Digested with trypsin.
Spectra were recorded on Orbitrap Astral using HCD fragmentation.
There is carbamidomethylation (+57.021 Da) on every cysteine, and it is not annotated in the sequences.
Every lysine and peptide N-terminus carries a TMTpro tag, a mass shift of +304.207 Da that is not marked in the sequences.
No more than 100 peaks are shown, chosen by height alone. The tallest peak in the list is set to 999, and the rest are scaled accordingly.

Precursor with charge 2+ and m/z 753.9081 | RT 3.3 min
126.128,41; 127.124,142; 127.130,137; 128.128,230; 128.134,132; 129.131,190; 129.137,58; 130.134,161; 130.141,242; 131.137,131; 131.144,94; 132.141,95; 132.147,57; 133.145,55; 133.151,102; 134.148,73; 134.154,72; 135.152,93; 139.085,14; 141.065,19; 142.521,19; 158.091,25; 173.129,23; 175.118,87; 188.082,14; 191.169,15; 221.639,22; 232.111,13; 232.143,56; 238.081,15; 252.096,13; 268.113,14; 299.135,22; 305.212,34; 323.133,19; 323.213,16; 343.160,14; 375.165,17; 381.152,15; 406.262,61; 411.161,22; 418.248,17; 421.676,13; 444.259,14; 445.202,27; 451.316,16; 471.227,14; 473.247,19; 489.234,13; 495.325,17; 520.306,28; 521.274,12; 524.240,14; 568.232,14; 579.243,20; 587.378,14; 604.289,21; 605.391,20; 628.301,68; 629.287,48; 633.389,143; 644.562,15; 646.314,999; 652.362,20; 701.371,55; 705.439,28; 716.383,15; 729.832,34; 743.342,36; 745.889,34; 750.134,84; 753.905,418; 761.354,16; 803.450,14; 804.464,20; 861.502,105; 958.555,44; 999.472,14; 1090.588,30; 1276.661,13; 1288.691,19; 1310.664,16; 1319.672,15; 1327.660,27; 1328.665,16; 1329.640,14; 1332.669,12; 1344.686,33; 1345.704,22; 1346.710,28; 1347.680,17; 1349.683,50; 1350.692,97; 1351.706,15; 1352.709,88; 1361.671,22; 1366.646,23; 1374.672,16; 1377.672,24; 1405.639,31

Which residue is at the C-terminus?
It is arginine (R).

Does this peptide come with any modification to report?
Modifications to report: none.

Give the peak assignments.
646.314 y6
753.905 parent^2
130.141 tag reporter
128.128 tag reporter
129.131 tag reporter
130.134 tag reporter
633.389 b4
127.124 tag reporter
127.130 tag reporter
128.134 tag reporter
131.137 tag reporter
861.502 b6
133.151 tag reporter
132.141 tag reporter
131.144 tag reporter
135.152 tag reporter
175.118 y1
134.148 tag reporter
134.154 tag reporter
628.301 y6-18
406.262 b1
129.137 tag reporter
132.147 tag reporter
133.145 tag reporter
629.287 y6-17
958.555 b7
126.128 tag reporter
743.342 y7-18
305.212 cleaved tag
520.306 b3
445.202 y4-17
158.091 y1-17
605.391 a4
761.354 y7
343.160 internal PSTG

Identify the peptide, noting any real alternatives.
TGGIIDPSTGER
Certainty: confident

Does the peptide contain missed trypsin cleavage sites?
The peptide contains none.

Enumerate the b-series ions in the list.
b1, b3, b4, b6 and b7.

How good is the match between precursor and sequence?
Theoretical m/z = 753.9078, thus error = +0.4 ppm.

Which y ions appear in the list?
y1, y6 and y7.